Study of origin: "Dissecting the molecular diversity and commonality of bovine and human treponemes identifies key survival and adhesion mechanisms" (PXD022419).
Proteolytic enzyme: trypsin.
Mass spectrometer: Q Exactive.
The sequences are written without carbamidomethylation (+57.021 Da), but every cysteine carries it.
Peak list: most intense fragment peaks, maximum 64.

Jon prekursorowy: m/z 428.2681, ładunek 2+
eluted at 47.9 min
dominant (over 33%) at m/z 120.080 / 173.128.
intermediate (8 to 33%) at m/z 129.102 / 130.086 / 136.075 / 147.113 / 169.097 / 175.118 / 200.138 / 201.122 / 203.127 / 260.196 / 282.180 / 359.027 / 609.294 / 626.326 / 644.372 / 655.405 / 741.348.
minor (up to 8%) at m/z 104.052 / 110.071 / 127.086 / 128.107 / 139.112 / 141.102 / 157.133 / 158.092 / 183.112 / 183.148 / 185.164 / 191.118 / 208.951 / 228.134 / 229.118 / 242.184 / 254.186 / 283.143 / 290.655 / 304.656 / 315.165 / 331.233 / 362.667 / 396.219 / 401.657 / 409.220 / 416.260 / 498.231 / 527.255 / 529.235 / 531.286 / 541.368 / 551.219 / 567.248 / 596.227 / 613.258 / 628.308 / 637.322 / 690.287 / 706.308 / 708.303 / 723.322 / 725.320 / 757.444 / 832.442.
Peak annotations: 147.113 is y1+ +K, 260.196 is y2+ +I, 331.233 is y3+ +A, 541.368 is y5+ +IP, 655.405 is y6+ +N, 201.122 is b2+ +SL, 315.165 is b3+ +N, 129.102 is y1-H2O+, 130.086 is y1-NH3+, 242.184 is y2-H2O+, 183.112 is b2-H2O+, 173.128 is a2+, 282.180 is int(IPA)
First choice: SLNIPAIK
Confidence: 0.98
Elemental formula: C39H70N10O11 | Calculated monoisotopic mass: 854.5226 Da | Error: -1.1 ppm | Share of listed intensity explained: 40% | Bond coverage: 5 of 7